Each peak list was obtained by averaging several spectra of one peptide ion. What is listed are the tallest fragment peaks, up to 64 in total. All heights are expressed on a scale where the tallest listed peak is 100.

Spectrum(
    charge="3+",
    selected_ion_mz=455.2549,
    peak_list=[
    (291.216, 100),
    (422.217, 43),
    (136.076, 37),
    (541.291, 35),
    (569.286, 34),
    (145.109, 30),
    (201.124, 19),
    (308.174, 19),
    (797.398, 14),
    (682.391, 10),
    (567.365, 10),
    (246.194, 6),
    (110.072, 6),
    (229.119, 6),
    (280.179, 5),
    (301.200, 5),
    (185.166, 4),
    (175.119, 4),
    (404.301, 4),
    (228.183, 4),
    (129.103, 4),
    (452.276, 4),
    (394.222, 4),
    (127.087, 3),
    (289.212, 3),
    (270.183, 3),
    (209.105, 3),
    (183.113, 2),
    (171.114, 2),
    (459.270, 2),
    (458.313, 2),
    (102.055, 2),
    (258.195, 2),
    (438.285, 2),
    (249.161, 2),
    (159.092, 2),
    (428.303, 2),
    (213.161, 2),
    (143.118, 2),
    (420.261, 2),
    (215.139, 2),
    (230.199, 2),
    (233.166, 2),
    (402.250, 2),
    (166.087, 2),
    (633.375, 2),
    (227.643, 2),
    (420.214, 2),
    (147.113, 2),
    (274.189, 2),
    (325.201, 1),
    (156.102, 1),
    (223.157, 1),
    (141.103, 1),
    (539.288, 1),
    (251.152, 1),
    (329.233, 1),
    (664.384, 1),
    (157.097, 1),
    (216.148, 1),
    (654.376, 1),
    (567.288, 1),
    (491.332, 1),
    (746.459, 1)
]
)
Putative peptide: [iTRAQ4plex]-YNFLDIYK[iTRAQ4plex] (near certain)
Molecular formula: C61[13C]6H98N12[15N]2O16; Matched intensity: 77%; Bond coverage: 6 of 7; From protein: High molecular weight rhoptry protein 2 (RhopH2, C0H571); Location: 222-229; Order not fixed by the main ion series: L4-D5
What each peak is: 136.076 = imm Y, 145.109 = intact tag, 201.124 = internal LD-28, 227.643 = y2(2+), 229.119 = internal LD, 274.189 = y1-17, 280.179 = a1, 291.216 = y1, 308.174 = b1, 394.222 = a2, 422.217 = b2, 541.291 = a3, 567.365 = y3, 569.286 = b3, 664.384 = y4-18, 682.391 = precursor(2+), 797.398 = b5

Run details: The analysed material came from Plasmodium falciparum. Frag. method: HCD.